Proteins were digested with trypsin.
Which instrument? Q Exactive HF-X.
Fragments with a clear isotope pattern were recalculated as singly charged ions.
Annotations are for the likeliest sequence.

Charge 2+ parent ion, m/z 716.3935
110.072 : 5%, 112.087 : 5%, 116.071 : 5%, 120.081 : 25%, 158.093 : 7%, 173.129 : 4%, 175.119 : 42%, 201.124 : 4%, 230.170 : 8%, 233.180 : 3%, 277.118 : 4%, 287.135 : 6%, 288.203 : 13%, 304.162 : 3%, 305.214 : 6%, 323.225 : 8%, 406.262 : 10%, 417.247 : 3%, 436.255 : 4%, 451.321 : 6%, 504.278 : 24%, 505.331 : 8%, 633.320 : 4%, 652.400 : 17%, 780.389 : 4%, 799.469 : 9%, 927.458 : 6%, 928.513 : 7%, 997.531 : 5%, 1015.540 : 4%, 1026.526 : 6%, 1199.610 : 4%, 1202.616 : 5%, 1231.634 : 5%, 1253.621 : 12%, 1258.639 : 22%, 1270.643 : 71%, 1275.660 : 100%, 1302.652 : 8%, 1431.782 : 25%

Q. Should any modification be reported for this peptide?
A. Yes (a TMTpro tag on the N-terminus).

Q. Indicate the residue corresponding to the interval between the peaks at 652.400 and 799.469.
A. Taking the difference yields 147.069, in agreement with phenylalanine (F), residue mass 147.068.

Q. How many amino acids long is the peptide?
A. Its length is 9 residues.

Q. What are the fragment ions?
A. 112.09: immonium R-NH3 | 120.08: immonium F | 158.09: y1-NH3 | 175.12: y1 | 287.14: y2-NH3 | 304.16: y2 | 305.21: cleaved tag | 406.26: b1 | 417.25: y3 | 504.28: y4 | 505.33: b2 | 633.32: y5 | 652.40: b3 | 780.39: y6 | 799.47: b4 | 927.46: y7 | 928.51: b5 | 997.53: b6-H2O | 1015.54: b6 | 1026.53: y8 | 1431.78: precursor

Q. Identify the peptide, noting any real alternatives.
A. (tmtpro)-TVFFESLER (confidence 0.99)

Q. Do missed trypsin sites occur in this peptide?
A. Missed cleavages: none.

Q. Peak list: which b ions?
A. b1, b2, b3, b4, b5 and b6.

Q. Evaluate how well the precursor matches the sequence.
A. The m/z calculates to 716.3938, so the error is -0.4 ppm.

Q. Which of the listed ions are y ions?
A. y1, y2, y3, y4, y5, y6, y7 and y8.